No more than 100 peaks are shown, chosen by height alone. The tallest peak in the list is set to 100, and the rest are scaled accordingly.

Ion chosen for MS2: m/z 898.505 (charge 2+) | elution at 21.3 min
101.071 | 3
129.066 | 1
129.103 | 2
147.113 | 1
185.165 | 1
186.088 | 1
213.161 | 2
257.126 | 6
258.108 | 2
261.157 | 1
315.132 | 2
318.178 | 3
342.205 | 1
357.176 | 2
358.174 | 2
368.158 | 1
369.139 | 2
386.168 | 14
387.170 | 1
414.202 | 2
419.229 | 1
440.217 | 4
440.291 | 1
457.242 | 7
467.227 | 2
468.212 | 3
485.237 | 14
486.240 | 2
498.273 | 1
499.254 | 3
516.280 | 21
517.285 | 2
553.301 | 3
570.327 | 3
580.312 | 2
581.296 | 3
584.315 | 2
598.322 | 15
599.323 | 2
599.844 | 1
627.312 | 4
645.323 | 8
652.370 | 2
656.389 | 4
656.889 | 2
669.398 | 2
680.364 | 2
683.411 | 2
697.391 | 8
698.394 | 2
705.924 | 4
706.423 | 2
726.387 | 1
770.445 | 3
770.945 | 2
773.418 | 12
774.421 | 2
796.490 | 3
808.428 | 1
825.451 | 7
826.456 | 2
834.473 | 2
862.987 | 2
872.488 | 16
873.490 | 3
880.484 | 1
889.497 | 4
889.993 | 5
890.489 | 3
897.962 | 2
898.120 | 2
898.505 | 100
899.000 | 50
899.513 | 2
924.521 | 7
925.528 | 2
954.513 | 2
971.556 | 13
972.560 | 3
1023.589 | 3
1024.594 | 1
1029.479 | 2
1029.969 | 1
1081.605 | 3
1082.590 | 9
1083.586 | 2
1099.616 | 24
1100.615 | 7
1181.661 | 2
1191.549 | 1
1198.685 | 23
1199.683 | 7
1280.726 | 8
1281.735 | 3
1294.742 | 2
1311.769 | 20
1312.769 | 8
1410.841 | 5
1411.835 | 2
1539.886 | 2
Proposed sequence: AGQEVLVQVVKEPTGNK, high
Modified residues: none | Elemental formula: C78H134N22O26 | Monoisotopic mass: 1794.9840 Da | Bond coverage: 16 of 16 | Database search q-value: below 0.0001 | Species: Nitratidesulfovibrio vulgaris | Observed mass: 1794.995 Da
Fragment annotation: 147.11: y1; 261.16: y2; 318.18: y3; 419.23: y4; 516.28: y5; 645.32: y6; 773.42: y7; 872.49: y8; 971.56: y9; 1099.62: y10; 1198.69: y11; 599.84: y11^2; 1311.77: y12; 656.39: y12^2; 1410.84: y13; 705.92: y13^2; 1539.89: y14; 770.45: y14^2; 834.47: y15^2; 862.99: y16^2; 129.07: b2; 257.13: b3; 386.17: b4; 485.24: b5; 598.32: b6; 697.39: b7; 825.45: b8; 924.52: b9; 1023.59: b10; 1280.73: b12; 129.10: y1-18; 498.27: y5-18; 499.25: y5-17; 627.31: y6-18; 1081.61: y10-18; 1082.59: y10-17; 1181.66: y11-17; 1294.74: y12-17; 368.16: b4-18; 369.14: b4-17; 467.23: b5-18; 468.21: b5-17; 580.31: b6-18; 581.30: b6-17; 680.36: b7-17; 808.43: b8-17; 101.07: a2; 358.17: a4; 457.24: a5; 570.33: a6; 669.40: a7; 889.50: precursor-18^2; 889.99: precursor-17^2; 898.51: precursor^2; 185.17: internal VL-28; 186.09: internal GQ; 213.16: internal VL; 258.11: internal QE; 315.13: internal GQE; 342.21: internal EVL; 357.18: internal QEV; 414.20: internal GQEV; 440.29: internal VLVQ; 387.17: b4 M+1; 486.24: b5 M+1; 517.29: y5 M+1; 599.32: b6 M+1; 656.89: y12^2 M+1; 698.39: b7 M+1; 706.42: y13^2 M+1; 770.95: y14^2 M+1; 774.42: y7 M+1; 826.46: b8 M+1; 873.49: y8 M+1; 890.49: precursor-17^2 M+1; 899.00: precursor^2 M+1; 925.53: b9 M+1; 972.56: y9 M+1; 1024.59: b10 M+1; 1083.59: y10-17 M+1; 1100.62: y10 M+1; 1199.68: y11 M+1; 1281.74: b12 M+1; 1312.77: y12 M+1; 1411.84: y13 M+1

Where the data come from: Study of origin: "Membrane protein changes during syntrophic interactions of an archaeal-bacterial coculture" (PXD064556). Organisms in this study: Nitratidesulfovibrio vulgaris str. Hildenborough and Methanococcus maripaludis S2. The sample: material: whole cells; medium: CCMA medium, anaerobic, 37 °C; time: stationary phase. The digest was prepared with trypsin. How were the spectra acquired? On Orbitrap Exploris 480, using HCD.